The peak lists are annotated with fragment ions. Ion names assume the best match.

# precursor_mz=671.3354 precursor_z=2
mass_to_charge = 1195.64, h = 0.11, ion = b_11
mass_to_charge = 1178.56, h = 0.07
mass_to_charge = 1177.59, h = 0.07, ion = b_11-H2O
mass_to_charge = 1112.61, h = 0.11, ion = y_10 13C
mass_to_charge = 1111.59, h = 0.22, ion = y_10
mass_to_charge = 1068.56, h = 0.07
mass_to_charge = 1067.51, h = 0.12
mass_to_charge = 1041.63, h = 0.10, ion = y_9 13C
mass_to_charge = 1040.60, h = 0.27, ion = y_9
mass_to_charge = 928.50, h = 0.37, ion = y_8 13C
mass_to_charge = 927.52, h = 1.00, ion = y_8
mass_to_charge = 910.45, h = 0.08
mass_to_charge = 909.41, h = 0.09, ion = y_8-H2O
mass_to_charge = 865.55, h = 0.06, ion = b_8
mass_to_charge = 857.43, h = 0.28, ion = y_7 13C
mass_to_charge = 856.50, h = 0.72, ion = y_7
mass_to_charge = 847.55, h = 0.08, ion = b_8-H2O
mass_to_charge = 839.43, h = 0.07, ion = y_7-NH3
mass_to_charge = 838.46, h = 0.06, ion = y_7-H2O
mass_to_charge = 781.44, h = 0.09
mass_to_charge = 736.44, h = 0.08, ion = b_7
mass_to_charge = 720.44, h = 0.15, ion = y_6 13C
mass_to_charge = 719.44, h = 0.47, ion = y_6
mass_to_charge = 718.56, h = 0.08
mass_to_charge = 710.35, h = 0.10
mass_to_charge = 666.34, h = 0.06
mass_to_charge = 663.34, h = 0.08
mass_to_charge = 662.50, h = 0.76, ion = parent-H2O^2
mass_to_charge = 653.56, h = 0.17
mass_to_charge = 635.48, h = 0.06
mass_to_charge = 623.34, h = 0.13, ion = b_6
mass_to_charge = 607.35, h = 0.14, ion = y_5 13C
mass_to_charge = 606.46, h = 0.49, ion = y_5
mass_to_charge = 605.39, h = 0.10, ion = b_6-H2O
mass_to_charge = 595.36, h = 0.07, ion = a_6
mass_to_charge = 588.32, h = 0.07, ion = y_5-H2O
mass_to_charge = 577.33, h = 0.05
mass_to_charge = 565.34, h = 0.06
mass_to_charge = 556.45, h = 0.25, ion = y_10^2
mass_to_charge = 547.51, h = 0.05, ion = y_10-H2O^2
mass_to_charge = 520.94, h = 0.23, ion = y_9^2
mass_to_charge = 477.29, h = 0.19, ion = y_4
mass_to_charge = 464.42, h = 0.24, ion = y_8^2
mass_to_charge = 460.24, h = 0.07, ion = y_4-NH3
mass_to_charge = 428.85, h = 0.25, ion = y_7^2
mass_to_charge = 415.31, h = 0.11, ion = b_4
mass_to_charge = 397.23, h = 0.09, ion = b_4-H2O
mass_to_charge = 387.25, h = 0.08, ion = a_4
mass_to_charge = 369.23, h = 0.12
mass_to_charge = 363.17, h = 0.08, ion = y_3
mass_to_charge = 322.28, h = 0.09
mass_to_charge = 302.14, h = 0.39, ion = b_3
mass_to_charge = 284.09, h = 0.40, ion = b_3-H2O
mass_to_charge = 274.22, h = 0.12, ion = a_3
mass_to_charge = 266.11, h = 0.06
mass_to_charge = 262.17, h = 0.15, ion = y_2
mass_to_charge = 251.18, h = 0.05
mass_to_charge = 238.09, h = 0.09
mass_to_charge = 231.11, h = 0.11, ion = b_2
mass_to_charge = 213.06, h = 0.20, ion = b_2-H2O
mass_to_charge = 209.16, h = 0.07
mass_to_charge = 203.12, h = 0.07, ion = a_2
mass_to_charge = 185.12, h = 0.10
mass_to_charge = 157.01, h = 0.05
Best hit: ETAIAHLENTDK (99%)
Mods: none; Molecular formula: C56H92N16O22; Monoisotopic mass: 1340.6572 Da; Precursor mass error: -0.7 ppm; Share of listed intensity explained: 84%; Backbone bonds with an ion: 10 of 11; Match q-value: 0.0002

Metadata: Conditions of this sample: organism: enrichment culture (Acetobacterium wieringae and Comamonas sp.); material: cells; medium: H2/bicarbonate minimal medium; treatment: no isoprene; time: 10 days. Enzyme used for proteolysis: trypsin. The fragmentation method was HCD, and the measurements were made on Orbitrap Fusion Lumos. Low-resolution MS/MS; allow 0.5 m/z on fragment masses.